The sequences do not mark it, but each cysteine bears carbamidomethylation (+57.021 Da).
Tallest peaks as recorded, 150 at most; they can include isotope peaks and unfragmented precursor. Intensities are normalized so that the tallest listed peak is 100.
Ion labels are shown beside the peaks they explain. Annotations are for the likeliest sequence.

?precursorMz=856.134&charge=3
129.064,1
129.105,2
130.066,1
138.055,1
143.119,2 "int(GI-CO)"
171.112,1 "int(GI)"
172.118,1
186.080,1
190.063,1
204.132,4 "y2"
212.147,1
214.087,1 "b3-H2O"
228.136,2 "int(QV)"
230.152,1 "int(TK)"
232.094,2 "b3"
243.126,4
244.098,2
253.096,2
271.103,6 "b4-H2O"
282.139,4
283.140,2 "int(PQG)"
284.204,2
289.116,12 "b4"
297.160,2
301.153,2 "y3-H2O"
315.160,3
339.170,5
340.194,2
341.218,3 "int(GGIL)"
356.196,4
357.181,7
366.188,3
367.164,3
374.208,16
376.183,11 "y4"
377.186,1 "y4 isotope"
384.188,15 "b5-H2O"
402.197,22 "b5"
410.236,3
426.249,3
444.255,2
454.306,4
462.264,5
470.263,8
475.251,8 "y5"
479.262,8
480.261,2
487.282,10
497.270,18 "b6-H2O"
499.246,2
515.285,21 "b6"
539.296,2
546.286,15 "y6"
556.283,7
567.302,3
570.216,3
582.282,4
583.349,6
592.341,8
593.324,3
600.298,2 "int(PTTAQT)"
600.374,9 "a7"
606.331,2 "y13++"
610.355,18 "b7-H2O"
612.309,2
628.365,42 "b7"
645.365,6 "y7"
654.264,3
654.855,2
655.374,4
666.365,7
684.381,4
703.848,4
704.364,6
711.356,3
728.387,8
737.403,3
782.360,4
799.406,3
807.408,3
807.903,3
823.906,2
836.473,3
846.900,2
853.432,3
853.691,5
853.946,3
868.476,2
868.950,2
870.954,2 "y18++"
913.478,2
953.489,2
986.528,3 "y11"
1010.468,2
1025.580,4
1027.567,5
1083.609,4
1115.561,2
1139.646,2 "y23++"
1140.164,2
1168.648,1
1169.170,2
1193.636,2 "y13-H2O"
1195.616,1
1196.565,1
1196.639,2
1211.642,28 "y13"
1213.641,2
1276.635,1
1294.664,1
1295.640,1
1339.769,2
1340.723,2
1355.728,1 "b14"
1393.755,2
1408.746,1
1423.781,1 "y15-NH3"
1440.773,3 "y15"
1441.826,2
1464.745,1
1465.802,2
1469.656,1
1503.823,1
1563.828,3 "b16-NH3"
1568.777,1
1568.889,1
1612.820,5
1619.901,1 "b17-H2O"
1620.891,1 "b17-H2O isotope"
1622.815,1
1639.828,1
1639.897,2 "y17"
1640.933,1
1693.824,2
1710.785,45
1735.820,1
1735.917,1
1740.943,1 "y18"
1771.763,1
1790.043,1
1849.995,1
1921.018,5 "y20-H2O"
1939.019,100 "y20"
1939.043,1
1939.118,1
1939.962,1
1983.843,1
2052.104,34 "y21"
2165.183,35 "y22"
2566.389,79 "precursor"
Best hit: SSGGILLPTTAQTKPQGGQVVAVGDGK
ID confidence: 0.99
Modified residues: none
Formula: C110H188N32O38
Calculated mass: 2565.3762 Da
Share of listed intensity explained: 61%
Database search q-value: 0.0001
Stretches of unproven order: S1-G3, P8-T9, A11-Q12, T13-K14, P15-Q16, G17-V20, G24-D25, G26-K27

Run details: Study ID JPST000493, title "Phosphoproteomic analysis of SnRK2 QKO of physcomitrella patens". Experimental condition: organism: Physcomitrella patens. The digestion used trypsin. Instrument = TripleTOF 5600.